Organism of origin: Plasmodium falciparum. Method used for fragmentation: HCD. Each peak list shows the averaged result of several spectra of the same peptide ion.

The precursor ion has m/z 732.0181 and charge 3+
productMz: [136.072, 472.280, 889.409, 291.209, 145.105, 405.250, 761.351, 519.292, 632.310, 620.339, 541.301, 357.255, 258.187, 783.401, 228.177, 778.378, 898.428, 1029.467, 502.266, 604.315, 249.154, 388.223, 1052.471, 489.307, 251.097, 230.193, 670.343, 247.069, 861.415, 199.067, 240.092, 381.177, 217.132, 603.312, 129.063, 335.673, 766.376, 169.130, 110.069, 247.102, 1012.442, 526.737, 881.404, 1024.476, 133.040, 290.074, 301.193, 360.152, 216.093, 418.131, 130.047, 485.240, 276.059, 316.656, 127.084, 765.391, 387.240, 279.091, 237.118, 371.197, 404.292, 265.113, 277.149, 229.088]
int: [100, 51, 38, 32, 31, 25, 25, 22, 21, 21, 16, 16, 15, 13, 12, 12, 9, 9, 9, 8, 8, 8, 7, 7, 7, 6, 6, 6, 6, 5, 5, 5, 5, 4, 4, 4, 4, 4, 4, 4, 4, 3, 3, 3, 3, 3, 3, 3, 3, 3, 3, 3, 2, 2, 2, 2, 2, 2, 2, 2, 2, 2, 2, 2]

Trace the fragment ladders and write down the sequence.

The precursor, m/z 732.0181 with charge state 3+, has neutral mass 2193.032 Da.

For the y series, read from the C-terminus and start from water plus a proton (19.018):
y1 291.209: +272.191 = K(+144.10)
y2 405.250: +114.041 = N
y3 519.292: +114.042 = N
y4 620.339: +101.047 = T
y5 783.401: +163.062 = Y
y6 898.428: +115.027 = D
y7 1029.467: +131.039 = M
Last y ion to whole peptide (MH+): 1164.57 = a gap, left open

Series: b; read from: N-terminus; start: a proton (1.007):
b1 258.187: +257.180 = L/I with the terminal +144.10
b2 357.255: +99.068 = V
b3 472.280: +115.025 = D
b 632.310: +160.030 = a gap that fits C + G (order open)
b 761.351: +129.041 = E
b 889.409: +128.058 = Q
b 1052.471: +163.062 = Y

From b 1052.471, y 1029.467 and the neutral mass: 113.11 = L/I

Sequence with mass gaps: [iTRAQ4plex]-LVD[160.030]EQYLMDYTNNK[iTRAQ4plex]. Any L could be I.

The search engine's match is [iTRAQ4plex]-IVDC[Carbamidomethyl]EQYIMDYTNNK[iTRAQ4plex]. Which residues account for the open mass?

160.030 Da is C[Carbamidomethyl], whose residues add up to 160.031.
Whole peptide: calculated 2193.033 Da, measured 2193.032.

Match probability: 0.99
Peaks accounted for:
291.209,y1
405.250,y2
519.292,y3
620.339,y4
783.401,y5
898.428,y6
1029.467,y7
258.187,b1
357.255,b2
472.280,b3
632.310,b4
761.351,b5
889.409,b6
1052.471,b7
387.240,y2-H2O
388.223,y2-NH3
502.266,y3-NH3
603.312,y4-NH3
765.391,y5-H2O
766.376,y5-NH3
881.404,y6-NH3
1012.442,y7-NH3
230.193,a1
604.315,a4
861.415,a6
1024.476,a7
216.093,internal TN
229.088,internal NN
237.118,internal YT-CO
247.069,internal MD
247.102,internal YT-H2O
249.154,internal YI-CO
251.097,internal DY-CO
265.113,internal YT
276.059,internal DC[Carbamidomethyl]
277.149,internal YI
279.091,internal DY
290.074,internal C[Carbamidomethyl]E
360.152,internal IMD
418.131,internal C[Carbamidomethyl]EQ
133.040,C(cam) immonium
136.072,Y immonium
145.105,cleaved tag